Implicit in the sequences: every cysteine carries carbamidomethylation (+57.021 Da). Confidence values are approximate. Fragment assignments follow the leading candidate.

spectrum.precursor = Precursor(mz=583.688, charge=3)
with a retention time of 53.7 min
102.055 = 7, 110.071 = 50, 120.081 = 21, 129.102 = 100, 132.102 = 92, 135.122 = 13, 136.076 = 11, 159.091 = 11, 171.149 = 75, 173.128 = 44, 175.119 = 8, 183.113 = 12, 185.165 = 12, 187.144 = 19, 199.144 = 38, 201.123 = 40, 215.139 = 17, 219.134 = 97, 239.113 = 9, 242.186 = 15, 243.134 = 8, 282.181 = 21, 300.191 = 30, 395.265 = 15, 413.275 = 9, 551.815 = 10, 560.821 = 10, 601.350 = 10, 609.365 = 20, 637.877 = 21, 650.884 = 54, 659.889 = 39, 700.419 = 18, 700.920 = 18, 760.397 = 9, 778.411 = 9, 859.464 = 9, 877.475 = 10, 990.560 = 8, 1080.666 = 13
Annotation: 132.102: y1+ +L; 219.134: y2+ +S; 199.144: b2+ +VV; 300.191: b3+ +T; 413.275: b4+ +L; 1080.666: b10+; 609.365: b11++ +H; 659.889: b12++ +T; 201.123: y2-H2O+; 282.181: b3-H2O+; 395.265: b4-H2O+; 650.884: b12-H2O++; 700.419: b13-H2O++; 171.149: a2+; 187.144: int. TL-CO; 215.139: int. TL; 239.113: int. HT; 242.186: int. LK; 243.134: int. LE; 102.055: immonium E; 110.071: immonium H; 700.920: b13-H2O++ M+1
Match: VVTLKPTVLEHTVISL
Chance of being right: 0.99
Formula: C81H141N19O23
Calculated mass: 1748.0448 Da
Backbone bonds with an ion: 8 of 15
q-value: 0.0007
From protein: Titin (Ttn, A2ASS6)
Species: Mus musculus
Measured neutral mass: 1748.042 Da
Stretches of unproven order: K5-E10, V13-I14

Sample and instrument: Sample species: Mus musculus. Sample conditions: treatment: pulsed SILAC heavy lysine diet. The enzyme used for digestion was trypsin. Fragmentation used: HCD.